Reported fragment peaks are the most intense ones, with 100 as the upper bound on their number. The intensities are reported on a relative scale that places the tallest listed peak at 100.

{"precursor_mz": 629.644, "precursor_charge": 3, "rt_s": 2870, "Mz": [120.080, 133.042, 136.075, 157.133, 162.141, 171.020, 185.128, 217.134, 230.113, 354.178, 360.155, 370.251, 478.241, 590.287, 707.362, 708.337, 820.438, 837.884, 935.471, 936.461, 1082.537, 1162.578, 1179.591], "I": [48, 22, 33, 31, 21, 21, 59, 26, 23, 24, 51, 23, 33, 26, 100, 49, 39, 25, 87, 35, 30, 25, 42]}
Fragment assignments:
  707.362 y(6)
  935.471 y(8)
  185.128 b(2)
  360.155 int. PFD
  708.337 b(6)
  120.080 imm(F)
  1179.591 y(10)
  820.438 y(7)
  136.075 imm(Y)
  157.133 a(2)
  1082.537 y(9)
  590.287 y(10)++
  1162.578 b(10)-H2O
  354.178 y(6)++
  230.113 int. TQ
  133.042 imm(C(cam))
Peptide: IAVYTC[+57.0215]PFDLTQTETK
Certainty: 0.90
PTMs: carbamidomethylation on C6 | Elemental formula: C84H131N19O28S | Neutral mass: 1885.910 Da | Order taken from the database: I1-A2, V3-C6, T11-K16

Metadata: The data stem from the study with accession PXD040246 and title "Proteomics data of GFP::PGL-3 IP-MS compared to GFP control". The sample is from Caenorhabditis elegans. Experimental condition: material: embryos; treatment: heat stress (26 °C); extract: GFP-Trap immunoprecipitation. Digestion: trypsin. The measurements used Orbitrap Exploris 480 as the mass spectrometer and HCD for fragmentation.